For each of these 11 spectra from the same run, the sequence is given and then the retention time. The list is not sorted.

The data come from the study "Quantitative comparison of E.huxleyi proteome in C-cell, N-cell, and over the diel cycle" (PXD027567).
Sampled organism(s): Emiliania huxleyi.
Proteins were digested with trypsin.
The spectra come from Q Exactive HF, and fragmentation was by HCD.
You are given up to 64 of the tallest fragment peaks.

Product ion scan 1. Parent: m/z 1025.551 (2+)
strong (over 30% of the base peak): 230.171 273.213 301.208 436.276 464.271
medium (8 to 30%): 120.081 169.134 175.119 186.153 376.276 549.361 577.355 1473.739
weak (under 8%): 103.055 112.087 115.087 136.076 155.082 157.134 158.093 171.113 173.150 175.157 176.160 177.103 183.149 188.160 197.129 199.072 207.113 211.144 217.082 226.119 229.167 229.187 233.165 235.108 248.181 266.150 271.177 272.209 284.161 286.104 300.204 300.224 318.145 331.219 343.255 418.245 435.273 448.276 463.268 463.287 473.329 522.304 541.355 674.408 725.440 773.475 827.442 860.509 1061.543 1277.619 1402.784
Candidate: (+229.16)-AYLPVSESFGFTSFLR (confidence 0.99)
Peaks accounted for:
112.087,R-NH3 immonium
120.081,F immonium
136.076,Y immonium
158.093,y(1)-NH3
169.134,internal PV-CO
175.119,y(1)
183.149,internal LP-CO
197.129,internal PV
199.072,internal SE-H2O
207.113,internal SF-CO
211.144,internal LP
217.082,internal SE
230.171,tag ion
235.108,internal SF
266.150,internal PVS-H2O
271.177,y(2)-NH3
273.213,a(1)
284.161,internal PVS
301.208,b(1)
418.245,y(3)-NH3
435.273,y(3)
436.276,a(2)
464.271,b(2)
522.304,y(4)
549.361,a(3)
577.355,b(3)
674.408,b(4)
773.475,b(5)
827.442,y(7)
860.509,b(6)
1061.543,y(9)
1277.619,y(11)
1473.739,y(13)
Eluted at 230.3 min

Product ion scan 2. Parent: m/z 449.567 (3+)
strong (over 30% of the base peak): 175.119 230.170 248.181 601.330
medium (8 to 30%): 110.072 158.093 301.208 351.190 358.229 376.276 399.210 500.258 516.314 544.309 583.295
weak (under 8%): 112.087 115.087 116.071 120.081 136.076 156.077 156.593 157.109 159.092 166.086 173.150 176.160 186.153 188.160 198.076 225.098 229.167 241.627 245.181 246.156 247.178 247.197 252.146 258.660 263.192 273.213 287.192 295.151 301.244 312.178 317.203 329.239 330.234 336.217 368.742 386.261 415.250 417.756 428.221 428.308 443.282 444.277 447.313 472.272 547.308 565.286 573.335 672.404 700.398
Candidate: (+229.16)-AGWGVM(+15.99)TSHR (confidence 0.99)
Peaks accounted for:
110.072,H immonium
112.087,R-NH3 immonium
156.593,y(2) 2+
157.109,y(1)-H2O
158.093,y(1)-NH3
159.092,W immonium
175.119,y(1)
230.170,tag ion
241.627,y(4)-H2O 2+
273.213,a(1)
295.151,y(2)-NH3
301.208,b(1)
312.178,y(2)
330.234,a(2)
358.229,b(2)
399.210,y(3)
500.258,y(4)
516.314,a(3)
544.309,b(3)
573.335,a(4)
583.295,y(5)-CH4SO
601.330,b(4)
672.404,a(5)
700.398,b(5)
Eluted at 31.2 min

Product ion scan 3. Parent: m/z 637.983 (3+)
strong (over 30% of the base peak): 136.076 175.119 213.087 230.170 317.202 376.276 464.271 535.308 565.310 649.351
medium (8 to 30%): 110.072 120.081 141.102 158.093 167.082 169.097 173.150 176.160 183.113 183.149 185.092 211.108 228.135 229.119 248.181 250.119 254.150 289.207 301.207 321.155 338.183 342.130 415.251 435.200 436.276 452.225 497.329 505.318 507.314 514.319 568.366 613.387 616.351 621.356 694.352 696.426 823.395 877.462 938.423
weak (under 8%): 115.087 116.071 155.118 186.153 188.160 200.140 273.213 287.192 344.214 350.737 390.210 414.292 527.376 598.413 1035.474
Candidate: (+229.16)-SFANLDPDEEINYR (confidence 0.99)
Peaks accounted for:
120.081,F immonium
136.076,Y immonium
158.093,y(1)-NH3
175.119,y(1)
185.092,internal DP-CO
200.140,internal NL-CO
213.087,internal DP
228.135,internal NL
229.119,internal LD
230.170,tag ion
289.207,a(1)
317.202,b(1)
321.155,y(2)-NH3
338.183,y(2)
342.130,internal PDE
435.200,y(3)-NH3
436.276,a(2)
452.225,y(3)
464.271,b(2)
507.314,a(3)
535.308,b(3)
565.310,y(4)
621.356,a(4)
649.351,b(4)
694.352,y(5)
823.395,y(6)
877.462,b(6)
938.423,y(7)
1035.474,y(8)
Eluted at 158.2 min

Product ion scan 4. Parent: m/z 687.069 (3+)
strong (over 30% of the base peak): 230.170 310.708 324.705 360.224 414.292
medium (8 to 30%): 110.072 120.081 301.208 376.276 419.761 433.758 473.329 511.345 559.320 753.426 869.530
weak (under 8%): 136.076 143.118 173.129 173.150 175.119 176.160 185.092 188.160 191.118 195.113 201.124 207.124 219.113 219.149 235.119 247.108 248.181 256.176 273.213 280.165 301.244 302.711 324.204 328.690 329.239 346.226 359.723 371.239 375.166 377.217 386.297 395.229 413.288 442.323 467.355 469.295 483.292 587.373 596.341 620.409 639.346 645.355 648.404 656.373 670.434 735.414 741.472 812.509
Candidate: (+229.16)-ALPHAFVLLDPPPSLSR (confidence 0.99)
Peaks accounted for:
110.072,H immonium
120.081,F immonium
173.129,internal SL-CO
175.119,y(1)
185.092,internal PS
191.118,internal AF-CO
195.113,internal PP
201.124,internal SL
207.124,internal PH-CO
219.113,internal AF
230.170,tag ion
235.119,internal PH
273.213,a(1)
280.165,y(5) 2+
301.208,b(1)
324.705,b(4) 2+
328.690,y(6) 2+
360.224,b(5) 2+
377.217,y(7) 2+
386.297,a(2)
395.229,internal PPSL
414.292,b(2)
433.758,b(6) 2+
483.292,b(7) 2+
511.345,b(3)
559.320,y(5)
587.373,b(9)-H2O 2+
620.409,a(4)
639.346,y(6)-NH3
648.404,b(4)
656.373,y(6)
735.414,y(7)-H2O
753.426,y(7)
Eluted at 192.9 min

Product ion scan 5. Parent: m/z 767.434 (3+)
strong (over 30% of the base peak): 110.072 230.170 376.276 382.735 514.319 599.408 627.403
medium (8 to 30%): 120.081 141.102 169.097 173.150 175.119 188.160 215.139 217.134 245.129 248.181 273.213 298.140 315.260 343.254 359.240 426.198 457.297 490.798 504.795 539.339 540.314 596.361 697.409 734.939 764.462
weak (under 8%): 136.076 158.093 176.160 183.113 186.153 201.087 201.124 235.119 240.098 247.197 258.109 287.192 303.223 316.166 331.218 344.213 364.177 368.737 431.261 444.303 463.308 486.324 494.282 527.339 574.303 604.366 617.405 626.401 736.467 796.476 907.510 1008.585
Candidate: (+229.16)-INGIHPFAPAEQVTGYK(+229.16) (confidence 0.99)
Peaks accounted for:
110.072,H immonium
120.081,F immonium
136.076,Y immonium
141.102,internal AP-CO
169.097,internal AP
183.113,internal VT-H2O
201.087,internal AE
201.124,internal VT
217.134,internal PF-CO
230.170,tag ion
235.119,internal HP
240.098,internal EQ-H2O
245.129,internal PF
258.109,internal EQ
298.140,internal PAE
315.260,a(1)
316.166,internal PFA
343.254,b(1)
376.276,y(1)
382.735,b(5) 2+
426.198,internal PAEQ
431.261,b(6) 2+
457.297,b(2)
486.324,a(3)
504.795,b(7) 2+
514.319,b(3)
539.339,y(2)
540.314,b(8) 2+
596.361,y(3)
599.408,a(4)
627.403,b(4)
697.409,y(4)
736.467,a(5)
764.462,b(5)
796.476,y(5)
907.510,y(6)-NH3
1008.585,b(7)
Eluted at 160.0 min

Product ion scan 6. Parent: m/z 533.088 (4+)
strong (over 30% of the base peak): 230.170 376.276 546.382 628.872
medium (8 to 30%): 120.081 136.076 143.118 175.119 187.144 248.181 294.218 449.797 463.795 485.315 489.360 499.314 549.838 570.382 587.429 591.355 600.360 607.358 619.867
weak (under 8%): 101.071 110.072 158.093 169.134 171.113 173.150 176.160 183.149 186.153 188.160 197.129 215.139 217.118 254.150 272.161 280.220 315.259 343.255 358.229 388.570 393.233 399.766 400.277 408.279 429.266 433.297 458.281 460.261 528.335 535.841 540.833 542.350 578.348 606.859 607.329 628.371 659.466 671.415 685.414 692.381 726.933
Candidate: (+229.16)-K(+229.16)PNQATTGLTLGLK(+229.16) (confidence 0.99)
Peaks accounted for:
101.071,Q immonium
143.118,internal GL-CO
171.113,internal GL
187.144,internal LT-CO
197.129,internal LT-H2O
215.139,internal LT
230.170,tag ion
254.150,internal TGL-H2O
272.161,internal TGL
294.218,b(1) 2+
376.276,y(1)
399.766,b(3) 2+
463.795,b(4) 2+
489.360,y(2)
499.314,b(5) 2+
540.833,b(6)-H2O 2+
546.382,y(3)
549.838,b(6) 2+
587.429,b(1)
591.355,b(7)-H2O 2+
600.360,b(7) 2+
619.867,b(8)-H2O 2+
628.872,b(8) 2+
659.466,y(4)
685.414,b(9) 2+
726.933,b(10)-H2O 2+
Eluted at 130.4 min

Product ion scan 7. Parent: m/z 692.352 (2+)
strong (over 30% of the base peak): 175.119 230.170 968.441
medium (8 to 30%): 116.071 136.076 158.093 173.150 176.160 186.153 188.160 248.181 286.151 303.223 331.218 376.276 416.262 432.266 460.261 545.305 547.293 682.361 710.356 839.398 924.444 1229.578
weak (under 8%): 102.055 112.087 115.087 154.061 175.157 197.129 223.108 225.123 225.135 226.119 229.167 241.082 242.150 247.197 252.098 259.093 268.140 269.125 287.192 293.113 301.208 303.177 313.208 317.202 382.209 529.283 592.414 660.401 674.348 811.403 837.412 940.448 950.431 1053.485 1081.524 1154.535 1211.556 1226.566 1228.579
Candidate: (+229.16)-TESYEELQR (confidence 0.99)
Peaks accounted for:
102.055,E immonium
112.087,R-NH3 immonium
136.076,Y immonium
158.093,y(1)-NH3
175.119,y(1)
230.170,tag ion
241.082,internal EE-H2O
242.150,internal LQ
259.093,internal EE
286.151,y(2)-NH3
293.113,internal YE
303.177,y(2)
303.223,a(1)
331.218,b(1)
416.262,y(3)
432.266,a(2)
460.261,b(2)
529.283,b(3)-H2O
545.305,y(4)
547.293,b(3)
674.348,y(5)
682.361,a(4)
710.356,b(4)
811.403,a(5)
837.412,y(6)
839.398,b(5)
924.444,y(7)
940.448,a(6)
950.431,b(6)-H2O
968.441,b(6)
1053.485,y(8)
1081.524,b(7)
Eluted at 45.2 min

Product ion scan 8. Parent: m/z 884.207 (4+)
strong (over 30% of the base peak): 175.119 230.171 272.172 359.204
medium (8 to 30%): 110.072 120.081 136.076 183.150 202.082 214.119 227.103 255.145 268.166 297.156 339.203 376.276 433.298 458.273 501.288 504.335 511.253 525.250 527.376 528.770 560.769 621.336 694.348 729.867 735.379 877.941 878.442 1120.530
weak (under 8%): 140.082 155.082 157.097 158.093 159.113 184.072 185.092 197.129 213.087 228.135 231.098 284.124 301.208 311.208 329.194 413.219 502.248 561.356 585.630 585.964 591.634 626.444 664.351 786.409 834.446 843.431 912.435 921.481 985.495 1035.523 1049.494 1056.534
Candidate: (+229.16)-AAEYM(+15.99)THAPLGALNSVGGVATEINSVNYVSPR (confidence 0.99)
Peaks accounted for:
110.072,H immonium
136.076,Y immonium
157.097,internal VG
158.093,y(1)-NH3
175.119,y(1)
184.072,internal NS-H2O
185.092,internal SP
202.082,internal NS
213.087,internal TE-H2O
214.119,internal VN
228.135,internal LN
230.171,tag ion
231.098,internal TE
255.145,y(2)-NH3
268.166,internal PLG
272.172,y(2)
301.208,b(1)
339.203,internal APLG
359.204,y(3)
458.273,y(4)
501.288,b(3)
525.250,b(7) 2+
560.769,b(8) 2+
621.336,y(5)
664.351,b(4)
694.348,b(11) 2+
729.867,b(12) 2+
735.379,y(6)
786.409,b(13) 2+
834.446,y(7)
843.431,b(14) 2+
877.941,b(15)-H2O 2+
878.442,b(15)-NH3 2+
912.435,b(6)
921.481,y(8)
985.495,b(7)-CH4SO
1035.523,y(9)
1049.494,b(7)
1056.534,b(8)-CH4SO
1120.530,b(8)
Eluted at 191.2 min

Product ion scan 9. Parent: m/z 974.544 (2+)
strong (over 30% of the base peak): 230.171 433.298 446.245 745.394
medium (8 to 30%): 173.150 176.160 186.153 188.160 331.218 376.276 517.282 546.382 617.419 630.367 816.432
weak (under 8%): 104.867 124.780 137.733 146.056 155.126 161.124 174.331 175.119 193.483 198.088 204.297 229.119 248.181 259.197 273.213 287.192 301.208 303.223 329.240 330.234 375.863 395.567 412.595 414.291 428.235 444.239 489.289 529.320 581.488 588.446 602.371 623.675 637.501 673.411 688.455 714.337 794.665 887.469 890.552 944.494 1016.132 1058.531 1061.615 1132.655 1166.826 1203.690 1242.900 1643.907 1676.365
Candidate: (+229.16)-TDALDAAGNTTAAIGK(+229.16) (confidence 0.99)
Peaks accounted for:
229.119,internal LD
230.171,tag ion
303.223,a(1)
331.218,b(1)
376.276,y(1)
428.235,b(2)-H2O
433.298,y(2)
446.245,b(2)
489.289,a(3)
517.282,b(3)
546.382,y(3)
602.371,a(4)
617.419,y(4)
630.367,b(4)
688.455,y(5)
745.394,b(5)
816.432,b(6)
887.469,b(7)
890.552,y(7)
944.494,b(8)
1058.531,b(9)
1061.615,y(9)
1132.655,y(10)
1203.690,y(11)
Eluted at 133.1 min

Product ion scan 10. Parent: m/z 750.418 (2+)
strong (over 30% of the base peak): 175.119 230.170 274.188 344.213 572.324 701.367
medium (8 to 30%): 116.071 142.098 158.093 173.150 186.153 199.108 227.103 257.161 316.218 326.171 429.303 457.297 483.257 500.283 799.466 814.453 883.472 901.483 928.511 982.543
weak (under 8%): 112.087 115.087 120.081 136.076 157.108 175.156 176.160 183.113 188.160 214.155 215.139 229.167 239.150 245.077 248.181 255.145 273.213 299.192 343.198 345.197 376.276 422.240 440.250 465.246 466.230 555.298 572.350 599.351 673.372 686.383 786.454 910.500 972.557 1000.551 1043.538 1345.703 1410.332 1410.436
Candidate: (+229.16)-NIDEISVPEVR (confidence 0.99)
Peaks accounted for:
112.087,R-NH3 immonium
157.108,y(1)-H2O
158.093,y(1)-NH3
175.119,y(1)
199.108,internal PE-CO
227.103,internal PE
230.170,tag ion
245.077,internal DE
257.161,y(2)-NH3
274.188,y(2)
316.218,a(1)
326.171,internal VPE
344.213,b(1)
429.303,a(2)
457.297,b(2)
483.257,y(4)-NH3
500.283,y(4)
555.298,b(3)-NH3
572.324,b(3)
599.351,y(5)
673.372,a(4)
686.383,y(6)
701.367,b(4)
786.454,a(5)
799.466,y(7)
814.453,b(5)
883.472,b(6)-H2O
901.483,b(6)
910.500,y(8)-H2O
928.511,y(8)
972.557,a(7)
982.543,b(7)-H2O
1000.551,b(7)
1043.538,y(9)
Eluted at 140.9 min

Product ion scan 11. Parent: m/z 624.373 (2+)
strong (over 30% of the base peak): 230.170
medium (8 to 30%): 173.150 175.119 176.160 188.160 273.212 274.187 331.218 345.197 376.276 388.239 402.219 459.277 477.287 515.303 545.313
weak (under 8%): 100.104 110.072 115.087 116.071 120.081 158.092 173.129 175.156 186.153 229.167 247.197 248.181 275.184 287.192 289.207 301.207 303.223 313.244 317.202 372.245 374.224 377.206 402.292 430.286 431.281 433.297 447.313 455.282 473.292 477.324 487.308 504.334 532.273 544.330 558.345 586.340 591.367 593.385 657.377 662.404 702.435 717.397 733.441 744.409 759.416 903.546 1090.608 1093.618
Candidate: (+229.16)-DGLAASAGK(+229.16) (confidence 0.99)
Peaks accounted for:
230.170,tag ion
317.202,a(1)
345.197,b(1)
374.224,a(2)
376.276,y(1)
402.219,b(2)
433.297,y(2)
487.308,a(3)
504.334,y(3)
515.303,b(3)
558.345,a(4)
586.340,b(4)
591.367,y(4)
657.377,b(5)
662.404,y(5)
733.441,y(6)
744.409,b(6)
903.546,y(8)
Eluted at 48.1 min